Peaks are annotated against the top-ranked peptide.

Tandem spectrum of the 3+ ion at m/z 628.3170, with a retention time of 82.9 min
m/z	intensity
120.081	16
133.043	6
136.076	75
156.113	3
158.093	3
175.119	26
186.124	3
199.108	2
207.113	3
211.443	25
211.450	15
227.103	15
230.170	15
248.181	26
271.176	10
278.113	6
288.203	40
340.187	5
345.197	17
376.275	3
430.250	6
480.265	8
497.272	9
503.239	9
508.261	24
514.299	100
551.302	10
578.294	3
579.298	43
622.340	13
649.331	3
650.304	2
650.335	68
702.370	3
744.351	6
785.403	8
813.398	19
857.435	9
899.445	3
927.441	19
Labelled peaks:
* 136.076 = Imm-Y
* 158.093 = y1-NH3
* 175.119 = y1
* 199.108 = internal-PE-CO
* 227.103 = internal-PE
* 230.170 = tag ion
* 271.176 = y2-NH3
* 278.113 = internal-YN
* 288.203 = y2
* 340.187 = internal-PEL
* 345.197 = b1
* 480.265 = a2
* 497.272 = y4-NH3
* 508.261 = b2
* 514.299 = y4
* 551.302 = a3
* 579.298 = b3
* 622.340 = a4
* 650.335 = b4
* 744.351 = y6
* 785.403 = a5
* 813.398 = b5
* 857.435 = y7
* 899.445 = a6
* 927.441 = b6
Peptide: [TMT6plex]-DYAAYNVLDDPELR, very strong
Modified residues: a TMT 6/10/11-plex tag on the N-terminus
Theoretical neutral mass: 1881.9311 Da
Precursor mass error: -1.0 ppm
Share of listed intensity explained: 82%
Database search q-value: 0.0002
Protein: Glutaredoxin-related protein 5, mitochondrial (Glrx5, Q80Y14)
Organism: Mus musculus
Observed mass: 1881.929 Da

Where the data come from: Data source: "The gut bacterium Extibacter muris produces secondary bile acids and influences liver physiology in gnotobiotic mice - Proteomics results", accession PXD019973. Species: Mus musculus. Sample details: material: liver. The peptides result from digestion with trypsin. MS instrument: Q Exactive HF.